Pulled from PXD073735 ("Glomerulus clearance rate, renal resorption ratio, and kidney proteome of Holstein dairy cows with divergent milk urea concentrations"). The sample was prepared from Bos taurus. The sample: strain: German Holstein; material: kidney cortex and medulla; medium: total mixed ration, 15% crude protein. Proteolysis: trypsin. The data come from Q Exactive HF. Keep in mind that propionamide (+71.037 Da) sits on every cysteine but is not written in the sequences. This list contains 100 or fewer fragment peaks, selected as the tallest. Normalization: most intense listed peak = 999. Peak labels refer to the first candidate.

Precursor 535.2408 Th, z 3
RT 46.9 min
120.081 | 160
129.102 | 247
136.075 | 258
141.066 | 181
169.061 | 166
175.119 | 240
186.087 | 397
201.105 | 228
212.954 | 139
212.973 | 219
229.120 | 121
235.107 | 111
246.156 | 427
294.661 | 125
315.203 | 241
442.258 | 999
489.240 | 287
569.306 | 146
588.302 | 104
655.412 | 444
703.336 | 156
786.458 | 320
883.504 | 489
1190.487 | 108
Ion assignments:
175.119,y1
229.120,b2
246.156,y2
294.661,y5 2+
489.240,y4
588.302,y5
703.336,y6
Proposed peptide: IDLDAEDEDVQDAR
How sure: probable
Not ruled out: none
PTMs: none
Error: -0.2 ppm
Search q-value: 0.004
Stretches of unproven order: I1-D2, L3-E8, Q11-D12